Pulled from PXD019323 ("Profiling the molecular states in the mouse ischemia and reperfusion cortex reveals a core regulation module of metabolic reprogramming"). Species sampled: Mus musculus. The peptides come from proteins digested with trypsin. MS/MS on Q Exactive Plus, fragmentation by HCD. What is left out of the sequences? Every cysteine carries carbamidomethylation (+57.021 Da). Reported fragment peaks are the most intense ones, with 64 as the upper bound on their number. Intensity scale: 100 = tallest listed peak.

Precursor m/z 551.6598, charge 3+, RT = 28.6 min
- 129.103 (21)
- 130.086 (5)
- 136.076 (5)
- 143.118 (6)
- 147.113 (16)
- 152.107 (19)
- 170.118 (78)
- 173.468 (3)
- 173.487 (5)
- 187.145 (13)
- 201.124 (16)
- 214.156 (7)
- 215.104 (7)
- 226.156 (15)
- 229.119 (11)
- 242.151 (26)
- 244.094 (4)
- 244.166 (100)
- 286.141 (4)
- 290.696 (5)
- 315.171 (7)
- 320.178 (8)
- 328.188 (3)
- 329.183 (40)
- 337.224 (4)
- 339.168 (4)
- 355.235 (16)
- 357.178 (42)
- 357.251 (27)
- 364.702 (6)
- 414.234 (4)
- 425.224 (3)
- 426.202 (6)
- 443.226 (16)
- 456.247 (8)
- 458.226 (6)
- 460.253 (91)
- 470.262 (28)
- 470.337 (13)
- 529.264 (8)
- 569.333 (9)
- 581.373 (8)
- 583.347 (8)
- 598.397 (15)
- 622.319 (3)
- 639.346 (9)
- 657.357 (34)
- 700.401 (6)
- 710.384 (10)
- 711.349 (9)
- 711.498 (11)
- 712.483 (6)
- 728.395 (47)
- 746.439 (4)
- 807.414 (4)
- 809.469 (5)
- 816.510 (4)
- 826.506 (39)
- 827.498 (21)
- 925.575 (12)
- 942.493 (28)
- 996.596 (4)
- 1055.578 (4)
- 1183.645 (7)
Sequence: KADQK(+86.04)AVDLQILPK, fairly high, 90%
Mods: hydroxyisobutyrylation on K5
Elemental formula: C74H129N19O23
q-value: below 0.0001
Protein: Large ribosomal subunit protein eL6 (Rpl6, P47911)
Protein positions: 255-268
Protein's organism: Mus musculus
Residues the ladder does not order: K1-D3
Fragment annotation:
- 244.166: y2
- 728.395: b6
- 357.178: int. DLQ
- 329.183: b5²⁺
- 826.506: y7
- 657.357: b5
- 470.262: int. DLQI
- 942.493: b8
- 357.251: y3
- 242.151: int. LQ
- 129.103: y1-H2O
- 355.235: int. LQI
- 201.124: int. DL-CO
- 443.226: b4
- 147.113: y1
- 226.156: y2-H2O
- 598.397: y5
- 470.337: y4
- 925.575: y8
- 229.119: int. DL
- 710.384: b6-H2O
- 639.346: b5-H2O
- 456.247: int. VDLQ
- 581.373: y5-NH3
- 320.178: b5-H2O²⁺
- 529.264: int. ADQK(+86.04)
- 1183.645: b10
- 215.104: int. VD
- 214.156: int. LQ-CO
- 315.171: b3
- 458.226: int. DQK(+86.04)
- 426.202: b4-NH3
- 700.401: a6
- 364.702: b6²⁺
- 130.086: y1-NH3
- 286.141: int. AVD
- 1055.578: b9
- 244.094: int. DQ
- 414.234: b7²⁺
- 328.188: int. VDL